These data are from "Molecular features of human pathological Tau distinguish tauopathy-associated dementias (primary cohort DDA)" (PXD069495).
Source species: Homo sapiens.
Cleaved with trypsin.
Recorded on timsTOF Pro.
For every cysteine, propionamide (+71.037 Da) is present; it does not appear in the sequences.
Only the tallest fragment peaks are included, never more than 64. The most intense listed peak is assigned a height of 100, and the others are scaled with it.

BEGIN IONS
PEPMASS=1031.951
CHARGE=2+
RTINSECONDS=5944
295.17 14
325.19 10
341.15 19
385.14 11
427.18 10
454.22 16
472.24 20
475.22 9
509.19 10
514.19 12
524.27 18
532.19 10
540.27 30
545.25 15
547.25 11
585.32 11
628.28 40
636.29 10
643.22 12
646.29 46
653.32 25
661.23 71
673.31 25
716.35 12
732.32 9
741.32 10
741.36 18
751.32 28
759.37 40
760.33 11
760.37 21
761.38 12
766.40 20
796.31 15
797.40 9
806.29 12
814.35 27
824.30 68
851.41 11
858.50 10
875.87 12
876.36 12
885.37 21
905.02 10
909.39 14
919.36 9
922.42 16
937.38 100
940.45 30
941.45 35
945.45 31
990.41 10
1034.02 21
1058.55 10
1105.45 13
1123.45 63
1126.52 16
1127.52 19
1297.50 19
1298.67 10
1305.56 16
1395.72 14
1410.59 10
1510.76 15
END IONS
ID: GETDEEYLWCIEQTLY
Confidence: 0.99
Next best: none found
Mods: only the fixed ones
Formula: C92H131N19O33S
Calculated mass: 2061.8877 Da
Intensity explained: 49%
Backbone bonds with an ion: 9 of 15
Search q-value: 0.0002
Protein: Adenosylhomocysteinase (AHCY, P23526)
Location: 104-119
Observed mass: 2061.887 Da
Termini: one end was not made by the enzyme
Identified fragments:
- 295.17: y2
- 524.27: y4
- 653.32: y5
- 766.40: y6
- 940.45: y7
- 1126.52: y8
- 532.19: b5
- 661.23: b6
- 824.30: b7
- 937.38: b8
- 1123.45: b9
- 1297.50: b10
- 1410.59: b11
- 636.29: y5-NH3
- 922.42: y7-H2O
- 385.14: b4-H2O
- 514.19: b5-H2O
- 643.22: b6-H2O
- 806.29: b7-H2O
- 919.36: b8-H2O
- 1105.45: b9-H2O
- 909.39: a8
- 472.24: IEQT internal
- 941.45: y7+i
- 1127.52: y8+i